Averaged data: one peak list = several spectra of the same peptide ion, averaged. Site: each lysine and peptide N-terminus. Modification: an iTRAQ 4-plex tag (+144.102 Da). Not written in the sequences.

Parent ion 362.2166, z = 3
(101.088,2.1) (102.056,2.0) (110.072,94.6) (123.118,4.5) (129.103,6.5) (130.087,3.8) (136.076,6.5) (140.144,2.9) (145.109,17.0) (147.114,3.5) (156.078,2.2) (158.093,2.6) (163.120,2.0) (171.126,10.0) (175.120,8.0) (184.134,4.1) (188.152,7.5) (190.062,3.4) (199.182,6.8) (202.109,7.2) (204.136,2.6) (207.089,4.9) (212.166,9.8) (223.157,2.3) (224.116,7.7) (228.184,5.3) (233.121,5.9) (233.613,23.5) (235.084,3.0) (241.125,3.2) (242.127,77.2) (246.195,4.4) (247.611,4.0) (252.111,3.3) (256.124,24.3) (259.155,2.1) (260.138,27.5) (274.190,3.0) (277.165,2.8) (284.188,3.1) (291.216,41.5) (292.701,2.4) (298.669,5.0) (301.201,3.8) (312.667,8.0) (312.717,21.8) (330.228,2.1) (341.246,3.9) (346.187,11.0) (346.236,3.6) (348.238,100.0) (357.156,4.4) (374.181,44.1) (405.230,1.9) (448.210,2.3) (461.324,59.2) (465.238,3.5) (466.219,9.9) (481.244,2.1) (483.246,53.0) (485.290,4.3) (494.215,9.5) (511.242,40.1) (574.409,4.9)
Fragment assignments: imm. H 110.072, cleaved tag 145.109, NH-CO internal 224.116, b3-NH3++ 247.611, NH internal 252.111, b3++ 256.124, b1 260.138, y1-NH3 274.190, y1 291.216, b4++ 312.667, y2-H2O 330.228, a2 346.187, y2 348.238, b2-NH3 357.156, b2 374.181, y3 461.324, a3 483.246, b3-NH3 494.215, b3 511.242, y4 574.409
What it could be:
1. DNHLLGK - 99%
Formula: C42[13C]6H81N13[15N]2O13 | Monoisotopic mass: 1083.6280 Da | Order taken from the database: none

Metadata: The analysed material came from Plasmodium falciparum. Fragmentation mode: HCD.